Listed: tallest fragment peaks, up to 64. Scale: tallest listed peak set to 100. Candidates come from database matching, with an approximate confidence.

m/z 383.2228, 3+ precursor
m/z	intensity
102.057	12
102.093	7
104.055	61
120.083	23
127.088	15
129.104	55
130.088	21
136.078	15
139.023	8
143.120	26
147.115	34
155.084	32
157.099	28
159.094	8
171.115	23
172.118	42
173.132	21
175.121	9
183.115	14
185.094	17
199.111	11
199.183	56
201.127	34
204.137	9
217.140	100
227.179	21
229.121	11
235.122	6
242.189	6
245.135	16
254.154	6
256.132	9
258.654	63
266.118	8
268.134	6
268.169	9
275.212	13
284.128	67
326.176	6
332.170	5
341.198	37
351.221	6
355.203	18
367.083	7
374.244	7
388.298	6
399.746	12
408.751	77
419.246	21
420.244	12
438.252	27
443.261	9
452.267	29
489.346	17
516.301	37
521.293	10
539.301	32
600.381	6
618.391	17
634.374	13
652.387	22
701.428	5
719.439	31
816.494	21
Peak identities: 147.115 y1 | 275.212 y2 | 388.298 y3 | 489.346 y4 | 618.391 y5 | 719.439 y6 | 816.494 y7 | 408.751 y7++ | 452.267 y8++ | 245.135 b2 | 332.170 b3 | 129.104 y1-H2O | 130.088 y1-NH3 | 600.381 y5-H2O | 701.428 y6-H2O | 351.221 y6-H2O++ | 399.746 y7-H2O++ | 443.261 y8-H2O++ | 217.140 a2 | 102.057 E immonium | 104.055 M immonium
Candidate sequences:
#1 MLSPTETLKK: secure
Modifications: none
Chemical formula: C50H90N12O16S
Explained intensity: 39%
Bond coverage: 8 of 9
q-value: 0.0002

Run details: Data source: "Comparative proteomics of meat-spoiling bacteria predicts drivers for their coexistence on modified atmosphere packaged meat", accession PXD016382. The sample: material: bacterial cells; medium: meat simulation medium; time: exponential growth phase. Protease: trypsin. Precursors were fragmented using HCD; instrument: Q Exactive HF-X.